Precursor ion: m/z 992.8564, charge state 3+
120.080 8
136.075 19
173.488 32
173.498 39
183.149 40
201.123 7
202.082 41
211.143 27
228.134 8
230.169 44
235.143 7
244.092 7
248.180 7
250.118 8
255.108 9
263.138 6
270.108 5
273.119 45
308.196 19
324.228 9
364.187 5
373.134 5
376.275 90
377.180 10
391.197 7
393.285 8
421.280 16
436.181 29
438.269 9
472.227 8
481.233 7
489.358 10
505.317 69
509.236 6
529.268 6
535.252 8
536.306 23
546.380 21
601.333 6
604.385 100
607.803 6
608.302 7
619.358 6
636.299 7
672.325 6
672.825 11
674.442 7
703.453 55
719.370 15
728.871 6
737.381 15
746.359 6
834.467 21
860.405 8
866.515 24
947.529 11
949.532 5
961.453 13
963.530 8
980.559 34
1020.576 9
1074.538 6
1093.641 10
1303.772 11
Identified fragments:
ion	m/z
imm(Y)	136.08
int PI-CO	183.15
int VT	201.12
b2	202.08
int PI	211.14
int IN	228.13
whole tag	230.17
int YV-CO	235.14
b3-H2O	255.11
int YV	263.14
b3	273.12
int PPI	308.20
int PII	324.23
int YVT	364.19
y1	376.28
int NYV	377.18
int INY	391.20
int PPII	421.28
b4	436.18
int PIIN	438.27
y2	505.32
b5	535.25
int PPIID	536.31
int PIINY	601.33
y3	604.39
a6	608.30
b6	636.30
y4	703.45
y5	866.52
y6-NH3	963.53
y6	980.56
y17 2+	1020.58
y7	1093.64
y9	1303.77
Match: NSAYVTWDPPIIDGGSPIINYVVEK[TMT6plex] [99%]
Chemical formula: C135[13C]4H211N30[15N]O41 | Mass error: -0.3 ppm | Intensity explained: 72% | Backbone bonds with an ion: 14 of 24 | Order not fixed by the main ion series: N1-S2, W7-D8, P9-S16, P17-I18

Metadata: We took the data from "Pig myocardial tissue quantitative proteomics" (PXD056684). Taxon: Sus scrofa domesticus. Myocardial proteins were digested with trypsin on 30K filters and labelled with TMT10plex. Peptides were separated on a 50 cm C18 nano-column with a 300 min gradient and analysed on an Orbitrap Fusion by DDA with HCD fragmentation. Experimental condition: strain: Large White; material: myocardial tissue. The protease here was trypsin. Spectra were recorded on Orbitrap Fusion using HCD fragmentation.